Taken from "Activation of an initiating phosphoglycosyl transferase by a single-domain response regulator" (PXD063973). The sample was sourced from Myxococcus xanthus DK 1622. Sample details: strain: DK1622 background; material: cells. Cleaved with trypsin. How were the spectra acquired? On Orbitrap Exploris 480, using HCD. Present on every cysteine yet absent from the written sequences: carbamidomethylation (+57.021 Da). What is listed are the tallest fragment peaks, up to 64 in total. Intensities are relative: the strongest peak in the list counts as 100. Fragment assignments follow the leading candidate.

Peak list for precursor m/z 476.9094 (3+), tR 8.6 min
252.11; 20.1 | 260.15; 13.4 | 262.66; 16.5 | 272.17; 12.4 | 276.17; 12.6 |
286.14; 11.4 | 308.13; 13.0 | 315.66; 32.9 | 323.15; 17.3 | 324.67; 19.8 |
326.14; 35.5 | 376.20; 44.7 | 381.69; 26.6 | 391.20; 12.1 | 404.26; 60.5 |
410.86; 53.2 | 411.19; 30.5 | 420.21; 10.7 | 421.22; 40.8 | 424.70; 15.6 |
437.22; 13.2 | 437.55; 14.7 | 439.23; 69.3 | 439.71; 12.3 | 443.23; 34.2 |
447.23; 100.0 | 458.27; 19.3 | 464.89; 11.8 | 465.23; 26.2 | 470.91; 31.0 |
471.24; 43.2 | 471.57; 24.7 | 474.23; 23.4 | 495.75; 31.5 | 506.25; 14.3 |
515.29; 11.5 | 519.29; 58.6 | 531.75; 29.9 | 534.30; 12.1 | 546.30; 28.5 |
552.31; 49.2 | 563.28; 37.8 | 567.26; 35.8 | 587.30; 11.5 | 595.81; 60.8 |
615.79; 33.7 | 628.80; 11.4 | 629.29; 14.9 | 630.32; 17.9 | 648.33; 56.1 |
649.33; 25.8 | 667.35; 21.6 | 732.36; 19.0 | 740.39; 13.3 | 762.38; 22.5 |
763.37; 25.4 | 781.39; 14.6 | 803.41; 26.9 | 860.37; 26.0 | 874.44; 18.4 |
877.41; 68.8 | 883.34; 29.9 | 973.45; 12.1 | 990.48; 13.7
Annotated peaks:
260.15 → y4++
308.13 → b3-H2O+
315.66 → y5-H2O++
324.67 → y5++
326.14 → b3+
381.69 → y6++
391.20 → b7++
404.26 → y3+
421.22 → b4-H2O+
439.23 → b4+
443.23 → y11+++
470.91 → prec-H2O+++
471.24 → prec-NH3+++
495.75 → y8++
519.29 → y4+
534.30 → b5-H2O+
552.31 → b5+
587.30 → y10-NH3++
595.81 → y10++
630.32 → y5-H2O+
648.33 → y5+
649.33 → b6-H2O+
667.35 → b6+
762.38 → y6+
763.37 → b7-H2O+
781.39 → b7+
860.37 → y7-NH3+
877.41 → y7+
973.45 → y8-NH3+
990.48 → y8+
Sequence: THSLIN(+0.98)NEDTRK
Conf.: moderate
Alternative assignments: THSLINN(+0.98)EDTRK, very weak